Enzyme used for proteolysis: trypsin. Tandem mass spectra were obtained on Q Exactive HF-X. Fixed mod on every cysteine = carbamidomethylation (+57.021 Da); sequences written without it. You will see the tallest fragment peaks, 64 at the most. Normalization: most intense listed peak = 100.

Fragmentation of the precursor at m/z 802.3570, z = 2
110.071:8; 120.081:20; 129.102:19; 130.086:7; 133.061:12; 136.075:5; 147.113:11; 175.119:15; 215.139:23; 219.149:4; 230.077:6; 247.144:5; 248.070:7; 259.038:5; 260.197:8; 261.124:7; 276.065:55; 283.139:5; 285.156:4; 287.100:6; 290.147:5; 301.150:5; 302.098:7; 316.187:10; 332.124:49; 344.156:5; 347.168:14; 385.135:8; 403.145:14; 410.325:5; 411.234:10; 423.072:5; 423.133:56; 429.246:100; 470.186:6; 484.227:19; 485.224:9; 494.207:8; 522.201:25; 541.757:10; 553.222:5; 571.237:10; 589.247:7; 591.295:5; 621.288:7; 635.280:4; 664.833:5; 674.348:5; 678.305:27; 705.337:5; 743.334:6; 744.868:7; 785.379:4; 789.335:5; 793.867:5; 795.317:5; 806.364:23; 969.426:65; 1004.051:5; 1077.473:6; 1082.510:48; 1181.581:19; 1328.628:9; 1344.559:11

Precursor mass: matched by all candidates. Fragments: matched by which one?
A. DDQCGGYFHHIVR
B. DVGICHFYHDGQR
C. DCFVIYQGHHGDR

C - DCFVIYQGHHGDR. How many b and y ions does each candidate match? 1 for A, 1 for B and 18 for C.

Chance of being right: 99%
Peak identities: y(8) 969.426, b(3) 423.133, b(2) 276.065, y(9) 1082.510, y(6) 678.305, b(4) 522.201, y(7) 806.364, imm(F) 120.081, y(10) 1181.581, y(4) 484.227, y(1) 175.119, y(3) 347.168, y(9) 2+ 541.757, y(8) 2+ 485.224, a(4) 494.207, imm(H) 110.071, y(5) 621.288, a(2) 248.070, y(10) 2+ 591.295, y(7)-NH3 789.335, internal FV 247.144, imm(Y) 136.075, y(11) 2+ 664.833, y(2) 290.147, internal FV-CO 219.149, b(5) 635.280